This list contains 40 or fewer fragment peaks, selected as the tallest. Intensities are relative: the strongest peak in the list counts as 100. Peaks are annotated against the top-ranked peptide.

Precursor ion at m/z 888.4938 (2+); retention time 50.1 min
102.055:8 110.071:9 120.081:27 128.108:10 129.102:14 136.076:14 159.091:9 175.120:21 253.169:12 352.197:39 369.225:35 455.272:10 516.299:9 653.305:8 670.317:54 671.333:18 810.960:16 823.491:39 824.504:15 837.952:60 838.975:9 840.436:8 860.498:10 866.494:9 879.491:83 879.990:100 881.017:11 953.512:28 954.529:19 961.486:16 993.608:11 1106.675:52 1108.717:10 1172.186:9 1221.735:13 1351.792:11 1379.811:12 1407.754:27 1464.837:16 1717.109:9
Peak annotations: 175.120 -> y1; 369.225 -> y3; 516.299 -> y4; 823.491 -> y7; 993.608 -> y9; 1106.675 -> y10; 810.960 -> y14++; 670.317 -> b5; 840.436 -> b7; 953.512 -> b8; 1407.754 -> b12; 352.197 -> y3-NH3; 653.305 -> b5-NH3; 128.108 -> a1; 879.491 -> prec-H2O++; 879.990 -> prec-NH3++; 102.055 -> imm. E; 120.081 -> imm. F
Plausible peptides:
- [Acetyl]-LRNEDLGLPPLFPPR (99%)
Matched intensity: 65% | Cleavages seen: 8 of 14 | Observed mass: 1774.973 Da | Residues whose order the peaks leave open: R2-D5, P9-L11

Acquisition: The biological source of the sample is Homo sapiens. Proteins were subjected to digestion with trypsin. Which fragmentation method? HCD.